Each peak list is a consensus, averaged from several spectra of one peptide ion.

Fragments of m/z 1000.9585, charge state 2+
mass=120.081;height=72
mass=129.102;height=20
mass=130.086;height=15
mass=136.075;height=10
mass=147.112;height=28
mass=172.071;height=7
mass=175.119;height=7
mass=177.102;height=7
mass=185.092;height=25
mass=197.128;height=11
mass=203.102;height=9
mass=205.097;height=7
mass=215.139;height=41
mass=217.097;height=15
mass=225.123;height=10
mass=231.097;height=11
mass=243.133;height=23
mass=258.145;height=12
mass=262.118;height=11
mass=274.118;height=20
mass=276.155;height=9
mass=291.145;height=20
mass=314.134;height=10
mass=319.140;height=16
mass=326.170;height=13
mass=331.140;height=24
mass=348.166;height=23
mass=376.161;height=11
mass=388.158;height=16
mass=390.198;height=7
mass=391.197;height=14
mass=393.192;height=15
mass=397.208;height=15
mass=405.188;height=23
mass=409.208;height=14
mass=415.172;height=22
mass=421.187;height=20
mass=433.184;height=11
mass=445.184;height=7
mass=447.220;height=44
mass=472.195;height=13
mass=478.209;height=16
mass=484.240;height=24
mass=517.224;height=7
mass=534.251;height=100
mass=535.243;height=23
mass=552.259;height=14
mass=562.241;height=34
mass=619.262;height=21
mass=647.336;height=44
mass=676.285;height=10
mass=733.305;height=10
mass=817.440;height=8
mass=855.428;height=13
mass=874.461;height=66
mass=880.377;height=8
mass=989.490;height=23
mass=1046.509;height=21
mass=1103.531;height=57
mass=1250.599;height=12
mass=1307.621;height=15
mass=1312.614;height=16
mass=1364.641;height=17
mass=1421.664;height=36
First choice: GGFGGGFGGGFGGDGGLLSGNEK (almost certain, 99%)
PTMs: none | Chemical formula: C87H125N25O30 | Theoretical neutral mass: 1999.9024 Da | Backbone bonds with an ion: 19 of 22 | Source protein: Keratin, type I cytoskeletal 10 (KRT10, P13645) | Protein's organism: Homo sapiens
What each peak is:
534.251,y5
120.081,imm F
874.461,y9
1103.531,y12
447.220,y4
647.336,y6
1421.664,y16
562.241,b7-H2O
147.112,y1
405.188,a6
348.166,a5
989.490,y10
415.172,b6-H2O
1046.509,y11
619.262,b8-H2O
129.102,y1-H2O
291.145,a4
1364.641,y15
319.140,b4
130.086,y1-NH3
1307.621,y14
258.145,y2-H2O
1250.599,y13
433.184,b6
262.118,b3
376.161,b5
676.285,b9-H2O
733.305,b10-H2O
276.155,y2
817.440,y8
880.377,b11-H2O
177.102,internal-GF-CO
172.071,internal-GN
205.097,internal-GF
390.198,y3
517.224,y5-NH3

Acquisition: Derived from Homo sapiens. Ion dissociation was performed by HCD.